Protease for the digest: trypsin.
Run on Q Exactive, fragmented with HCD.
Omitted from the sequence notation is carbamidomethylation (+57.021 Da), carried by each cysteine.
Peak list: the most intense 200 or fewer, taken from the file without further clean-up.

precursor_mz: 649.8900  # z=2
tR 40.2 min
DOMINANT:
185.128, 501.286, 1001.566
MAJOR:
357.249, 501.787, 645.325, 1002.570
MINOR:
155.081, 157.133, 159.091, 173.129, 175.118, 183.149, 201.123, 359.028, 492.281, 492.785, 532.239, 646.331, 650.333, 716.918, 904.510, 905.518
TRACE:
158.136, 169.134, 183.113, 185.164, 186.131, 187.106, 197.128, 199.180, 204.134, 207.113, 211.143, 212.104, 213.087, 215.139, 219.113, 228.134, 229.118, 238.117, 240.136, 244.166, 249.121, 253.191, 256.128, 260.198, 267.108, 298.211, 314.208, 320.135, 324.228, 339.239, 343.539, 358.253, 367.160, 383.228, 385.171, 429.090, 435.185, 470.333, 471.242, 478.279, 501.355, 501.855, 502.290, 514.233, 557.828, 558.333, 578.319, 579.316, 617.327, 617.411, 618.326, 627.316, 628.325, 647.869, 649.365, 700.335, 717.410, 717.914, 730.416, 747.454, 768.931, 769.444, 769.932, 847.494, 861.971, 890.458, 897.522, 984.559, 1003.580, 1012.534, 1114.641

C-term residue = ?
K = lysine.

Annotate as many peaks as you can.
260.198 y2, 357.249 y3, 470.333 y4, 847.494 y7, 904.510 y8, 1001.566 y9, 501.286 y9²⁺, 1114.641 y10, 557.828 y10²⁺, 185.128 b2, 298.211 b3, 339.239 y3-H2O, 492.281 y9-H2O²⁺, 157.133 a2, 155.081 internal PG, 183.149 internal LP-CO, 211.143 internal LP, 238.117 internal PGT-H2O, 256.128 internal PGT, 324.228 internal IPL, 385.171 internal PGTE, 435.185 internal GTEF, 532.239 internal PGTEF, 645.325 internal PGTEFI, 158.136 a2 13C, 186.131 b2 13C, 358.253 y3 13C, 492.785 y9-H2O²⁺ 13C, 501.787 y9²⁺ 13C, 502.290 y9²⁺ 13C2, 558.333 y10²⁺ 13C, 646.331 internal PGTEFI 13C, 905.518 y8 13C, 1002.570 y9 13C, 1003.580 y9 13C2

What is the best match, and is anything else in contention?
LALPGTEFIPLK
ID confidence: 99%

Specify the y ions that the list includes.
y2, y3, y4, y7, y8, y9 and y10.

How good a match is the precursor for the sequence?
Referenced to the computed m/z of 649.8896, the error is +0.7 ppm.

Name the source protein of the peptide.
phosphoenolpyruvate carboxylase (LOC104214281, A0A1U7VK74, Nicotiana sylvestris), residues 379 to 390 (shared; other genes: 1).

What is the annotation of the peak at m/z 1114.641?
m/z 1114.641 is assigned as y10, that is, the last 10 residues (LPGTEFIPLK), charge 1+.